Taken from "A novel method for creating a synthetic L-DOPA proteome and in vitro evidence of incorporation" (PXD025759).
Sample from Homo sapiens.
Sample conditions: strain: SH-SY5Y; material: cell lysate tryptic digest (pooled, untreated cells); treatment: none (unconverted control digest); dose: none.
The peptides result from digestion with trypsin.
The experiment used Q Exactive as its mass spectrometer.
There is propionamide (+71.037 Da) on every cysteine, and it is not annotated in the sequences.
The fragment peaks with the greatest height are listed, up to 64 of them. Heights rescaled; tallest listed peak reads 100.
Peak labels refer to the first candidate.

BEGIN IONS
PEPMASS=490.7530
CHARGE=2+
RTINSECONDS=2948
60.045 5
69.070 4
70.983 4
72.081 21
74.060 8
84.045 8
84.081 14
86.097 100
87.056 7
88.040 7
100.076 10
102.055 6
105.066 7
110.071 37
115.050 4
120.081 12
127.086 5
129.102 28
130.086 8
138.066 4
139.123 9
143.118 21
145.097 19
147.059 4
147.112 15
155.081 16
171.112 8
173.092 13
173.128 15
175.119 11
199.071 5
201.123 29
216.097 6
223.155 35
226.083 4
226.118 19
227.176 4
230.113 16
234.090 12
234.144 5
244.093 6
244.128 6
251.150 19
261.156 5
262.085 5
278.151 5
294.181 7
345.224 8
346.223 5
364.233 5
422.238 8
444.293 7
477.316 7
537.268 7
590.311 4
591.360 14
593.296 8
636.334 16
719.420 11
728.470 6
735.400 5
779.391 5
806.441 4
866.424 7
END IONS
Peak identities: 175.119: y1 +R | 345.224: y3 +AV | 444.293: y4 +V | 591.360: y5 +F | 719.420: y6 +Q | 262.085: b2 +SC | 60.045: a1 | 234.090: a2 | 72.081: imm. V | 84.045: imm. Q-17 | 120.081: imm. F
Proposed sequence: SCQFVAVR (90%)
Modifications: only the fixed ones
Molecular formula: C42H69N13O12S
Intensity explained: 15%
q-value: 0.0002
Taxon: Homo sapiens
Observed mass: 979.491 Da
Stretches of unproven order: S1-C2, A6-V7